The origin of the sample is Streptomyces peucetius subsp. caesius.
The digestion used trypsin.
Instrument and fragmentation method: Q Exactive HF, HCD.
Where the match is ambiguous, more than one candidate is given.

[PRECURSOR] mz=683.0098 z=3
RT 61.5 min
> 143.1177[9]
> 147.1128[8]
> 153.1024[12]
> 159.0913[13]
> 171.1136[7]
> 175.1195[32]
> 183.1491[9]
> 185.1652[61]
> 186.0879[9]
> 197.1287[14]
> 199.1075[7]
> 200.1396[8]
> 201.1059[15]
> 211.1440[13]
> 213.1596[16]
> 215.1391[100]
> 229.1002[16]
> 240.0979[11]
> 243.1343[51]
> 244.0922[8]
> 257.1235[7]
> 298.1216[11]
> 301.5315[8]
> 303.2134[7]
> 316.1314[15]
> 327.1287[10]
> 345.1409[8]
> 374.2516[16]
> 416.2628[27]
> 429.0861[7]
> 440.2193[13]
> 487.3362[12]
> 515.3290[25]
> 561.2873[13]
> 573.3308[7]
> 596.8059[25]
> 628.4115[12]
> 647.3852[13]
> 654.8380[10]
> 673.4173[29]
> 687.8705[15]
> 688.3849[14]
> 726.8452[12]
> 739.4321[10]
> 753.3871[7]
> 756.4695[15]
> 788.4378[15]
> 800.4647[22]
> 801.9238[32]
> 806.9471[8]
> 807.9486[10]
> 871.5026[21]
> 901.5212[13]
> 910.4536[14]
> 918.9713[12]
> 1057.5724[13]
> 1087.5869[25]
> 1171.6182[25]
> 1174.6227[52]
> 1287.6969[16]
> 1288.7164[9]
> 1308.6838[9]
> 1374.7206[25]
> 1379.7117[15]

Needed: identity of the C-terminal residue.
The residue is arginine (R).

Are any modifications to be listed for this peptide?
No, none to report.

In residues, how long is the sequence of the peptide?
Number of residues: 18.

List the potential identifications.
LESDPMSLSGELDWIAKR
Confidence: very strong

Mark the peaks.
159.0913 [imm W], 175.1195 [y1], 200.1396 [int(AK)], 201.1059 [int(PM-CO)], 215.1391 [a2], 229.1002 [int(PM)], 243.1343 [b2], 298.1216 [int(PMS-H2O)], 303.2134 [y2], 316.1314 [int(PMS)], 374.2516 [y3], 487.3362 [y4], 673.4173 [y5], 687.8705 [y12^2+], 753.3871 [y13^2+], 788.4378 [y6], 801.9238 [y14^2+], 901.5212 [y7], 1087.5869 [y9], 1174.6227 [y10], 1287.6969 [y11], 1374.7206 [y12]
Probable co-eluting peptide: VIDQTLAHNWDQLVGLAR, charge 3, m/z 683.70; its peaks: 213.1596 [b2], 416.2628 [y4], 515.3290 [y5], 628.4115 [y6], 756.4695 [y7], 871.5026 [y8], 1057.5724 [y9], 1171.6182 [y10], 1308.6838 [y11], 1379.7117 [y12]